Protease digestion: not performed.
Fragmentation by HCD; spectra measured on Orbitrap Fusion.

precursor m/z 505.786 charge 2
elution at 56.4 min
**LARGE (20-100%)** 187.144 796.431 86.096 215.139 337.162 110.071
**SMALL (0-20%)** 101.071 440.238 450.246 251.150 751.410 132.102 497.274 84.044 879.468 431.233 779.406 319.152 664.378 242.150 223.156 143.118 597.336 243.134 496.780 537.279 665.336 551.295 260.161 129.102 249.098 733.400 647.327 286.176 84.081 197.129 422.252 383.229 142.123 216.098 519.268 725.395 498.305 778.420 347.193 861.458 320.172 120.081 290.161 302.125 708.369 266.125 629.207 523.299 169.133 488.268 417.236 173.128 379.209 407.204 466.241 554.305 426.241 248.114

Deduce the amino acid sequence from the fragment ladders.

Precursor (2+) at m/z 505.786: neutral mass 1009.557 Da.

With water plus a proton (19.018) as the starting point, the y ladder from the C-terminus reads:
y1 132.102: +113.084 = L/I
y2 260.161: +128.059 = Q
y3 347.193: +87.032 = S
y5 597.336: +250.143 = maybe H + L/I; order not shown
y6 725.395: +128.059 = Q
y7 796.431: +71.036 = A
Delta (MH+ - last y): 214.13 = maybe L/I + T; order not shown

b series | from N-terminus | start H+ (1.007):
b2 215.139: +214.132 = maybe L/I + T; order not shown
b3 286.176: +71.037 = A
b5 551.295: +265.119 = maybe H + Q; order not shown
b6 664.378: +113.083 = L/I
b7 751.410: +87.032 = S
b8 879.468: +128.058 = Q
Mass difference, last b ion to MH+ minus H2O: 113.09 = L/I

Joining the ladders at b 551.295 and y 597.336: 137.06 = H

The steps fix <gap 214.132>AQHLSQL, where a mass stands for residues that they leave open. L is written for L/I.

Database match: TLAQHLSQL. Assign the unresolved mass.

TL accounts for the 214.132 gap (calc. 214.132).
Total: 1009.556 Da calculated, 1009.557 Da from the precursor.

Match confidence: very high
Annotation: 132.102 [y1], 260.161 [y2], 347.193 [y3], 597.336 [y5], 725.395 [y6], 796.431 [y7], 215.139 [b2], 286.176 [b3], 551.295 [b5], 664.378 [b6], 751.410 [b7], 879.468 [b8], 440.238 [b8^2], 242.150 [y2-H2O], 243.134 [y2-NH3], 708.369 [y6-NH3], 778.420 [y7-H2O], 779.406 [y7-NH3], 197.129 [b2-H2O], 733.400 [b7-H2O], 861.458 [b8-H2O], 431.233 [b8-H2O^2], 187.144 [a2], 523.299 [a5], 496.780 [prec-H2O^2], 497.274 [prec-NH3^2], 216.098 [internal-SQ], 223.156 [internal-HL-CO], 251.150 [internal-HL], 266.125 [internal-QH], 337.162 [internal-AQH], 379.209 [internal-QHL], 450.246 [internal-LAQH], 466.241 [internal-QHLS], 84.044 [immonium Q-NH3], 86.096 [immonium L/I], 101.071 [immonium Q], 110.071 [immonium H]